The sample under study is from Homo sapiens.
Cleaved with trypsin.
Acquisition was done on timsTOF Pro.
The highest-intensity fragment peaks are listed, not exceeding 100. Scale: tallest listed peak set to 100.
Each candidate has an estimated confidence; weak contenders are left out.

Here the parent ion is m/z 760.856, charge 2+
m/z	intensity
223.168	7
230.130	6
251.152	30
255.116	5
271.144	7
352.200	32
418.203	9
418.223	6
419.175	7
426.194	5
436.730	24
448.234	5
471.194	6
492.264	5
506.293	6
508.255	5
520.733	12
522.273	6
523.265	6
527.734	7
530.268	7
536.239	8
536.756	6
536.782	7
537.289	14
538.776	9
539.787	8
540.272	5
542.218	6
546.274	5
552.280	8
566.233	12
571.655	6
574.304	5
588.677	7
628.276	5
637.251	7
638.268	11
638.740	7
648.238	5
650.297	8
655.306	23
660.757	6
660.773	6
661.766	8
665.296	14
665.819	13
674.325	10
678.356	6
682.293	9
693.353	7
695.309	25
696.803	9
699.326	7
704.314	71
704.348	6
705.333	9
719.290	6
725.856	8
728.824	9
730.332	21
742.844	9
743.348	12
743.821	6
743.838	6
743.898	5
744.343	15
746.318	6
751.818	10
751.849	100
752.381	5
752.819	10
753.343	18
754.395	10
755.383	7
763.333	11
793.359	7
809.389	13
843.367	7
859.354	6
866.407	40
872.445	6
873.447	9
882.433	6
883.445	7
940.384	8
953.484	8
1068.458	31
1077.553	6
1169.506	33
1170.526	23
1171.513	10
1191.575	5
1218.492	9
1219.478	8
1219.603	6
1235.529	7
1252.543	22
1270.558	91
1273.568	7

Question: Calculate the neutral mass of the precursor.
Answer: Mass (neutral) 1519.697 Da, computed as (m/z − 1.00728) × 2.

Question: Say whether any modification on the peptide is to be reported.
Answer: No, none.

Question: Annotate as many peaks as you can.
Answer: 809.39: y7; 866.41: y8 +G; 1068.46: y10 +SD; 1169.51: y11 +T; 1270.56: y12 +T; 704.31: y13++ +H; 251.15: b2 +IH; 352.20: b3 +T; 540.27: b5 +TS; 655.31: b6 +D; 843.37: b8 +GM; 1252.54: y12-H2O; 695.31: y13-H2O++; 522.27: b5-H2O; 751.85: precursor-H2O++

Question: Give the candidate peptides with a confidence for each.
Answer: IHTTSDGMSSISER 99%

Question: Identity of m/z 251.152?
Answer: The ion at m/z 251.152 is b2, corresponding to the first 2 residues (IH), charge 1+.

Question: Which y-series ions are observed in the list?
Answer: y7, y8, y10, y11, y12 and y13.

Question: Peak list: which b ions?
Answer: b2, b3, b5, b6 and b8.